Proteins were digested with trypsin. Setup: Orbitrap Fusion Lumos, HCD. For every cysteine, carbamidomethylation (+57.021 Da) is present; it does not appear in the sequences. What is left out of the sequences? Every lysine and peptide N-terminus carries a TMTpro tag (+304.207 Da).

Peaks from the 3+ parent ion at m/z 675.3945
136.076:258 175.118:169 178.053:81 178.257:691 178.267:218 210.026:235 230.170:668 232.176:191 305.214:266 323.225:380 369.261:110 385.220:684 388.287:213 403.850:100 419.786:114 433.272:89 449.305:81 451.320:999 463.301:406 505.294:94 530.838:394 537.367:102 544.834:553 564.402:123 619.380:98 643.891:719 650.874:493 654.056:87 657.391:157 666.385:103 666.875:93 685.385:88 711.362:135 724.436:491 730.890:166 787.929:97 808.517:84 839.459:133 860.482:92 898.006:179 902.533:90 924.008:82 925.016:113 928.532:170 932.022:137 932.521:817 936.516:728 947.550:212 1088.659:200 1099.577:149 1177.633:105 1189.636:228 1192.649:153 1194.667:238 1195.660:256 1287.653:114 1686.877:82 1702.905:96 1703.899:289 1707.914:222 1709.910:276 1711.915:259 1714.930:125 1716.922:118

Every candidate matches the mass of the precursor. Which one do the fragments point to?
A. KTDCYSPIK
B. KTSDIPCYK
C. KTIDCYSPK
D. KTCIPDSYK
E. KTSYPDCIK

KTSYPDCIK, option E. Matched fragment ions of the b and y series: 6 for A, 6 for B, 4 for C, 4 for D and 14 for E.

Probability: 0.99
Peaks accounted for: [(136.076, "imm Y"), (305.214, "tag ion"), (369.261, "b1^2+"), (419.786, "b2^2+"), (451.320, "y1"), (463.301, "b3^2+"), (544.834, "b4^2+"), (564.402, "y2"), (650.874, "b6^2+"), (724.436, "y3"), (730.890, "b7^2+"), (839.459, "y4"), (936.516, "y5"), (1088.659, "b4"), (1099.577, "y6"), (1287.653, "y8")]